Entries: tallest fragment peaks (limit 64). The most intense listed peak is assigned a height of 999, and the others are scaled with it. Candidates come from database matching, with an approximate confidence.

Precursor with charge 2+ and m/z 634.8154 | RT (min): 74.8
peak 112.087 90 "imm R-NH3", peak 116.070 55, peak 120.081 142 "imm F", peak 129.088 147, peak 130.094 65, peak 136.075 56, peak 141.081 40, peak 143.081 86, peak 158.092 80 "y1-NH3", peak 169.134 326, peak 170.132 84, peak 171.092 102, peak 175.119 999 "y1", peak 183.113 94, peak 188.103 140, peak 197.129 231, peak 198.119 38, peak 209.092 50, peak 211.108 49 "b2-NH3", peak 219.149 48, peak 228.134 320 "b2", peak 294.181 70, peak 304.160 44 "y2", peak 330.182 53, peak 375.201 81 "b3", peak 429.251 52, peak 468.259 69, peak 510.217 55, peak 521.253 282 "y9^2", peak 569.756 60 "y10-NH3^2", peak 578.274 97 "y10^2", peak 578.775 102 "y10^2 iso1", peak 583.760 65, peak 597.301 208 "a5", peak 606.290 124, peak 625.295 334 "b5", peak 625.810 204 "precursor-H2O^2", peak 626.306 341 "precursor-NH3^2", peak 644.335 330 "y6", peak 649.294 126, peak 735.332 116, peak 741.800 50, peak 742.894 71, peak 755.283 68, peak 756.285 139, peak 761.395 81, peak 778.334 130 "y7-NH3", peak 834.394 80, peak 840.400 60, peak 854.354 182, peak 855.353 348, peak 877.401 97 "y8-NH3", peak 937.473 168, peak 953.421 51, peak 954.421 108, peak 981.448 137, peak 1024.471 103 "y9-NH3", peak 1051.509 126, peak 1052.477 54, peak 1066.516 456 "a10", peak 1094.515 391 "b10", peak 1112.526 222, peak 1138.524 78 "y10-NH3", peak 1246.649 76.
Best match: LNFVEGPSVER and a sodium ion in place of a proton (+21.982 Da), position not fixed by the fragments
Est. probability: 90%
Not ruled out: none in contention
From protein: FAD/NAD(P)-binding domain-containing protein (CB0940_00759, A0A2G5IB34)

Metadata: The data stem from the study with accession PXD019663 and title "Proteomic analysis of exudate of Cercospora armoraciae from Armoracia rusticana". Taxonomy: Cercospora armoraciae. Sample details: material: hyphal exudate droplets; medium: potato dextrose agar; time: 20 days growth. Proteins were cut into peptides with trypsin. The instrument in this experiment was Orbitrap Fusion Lumos.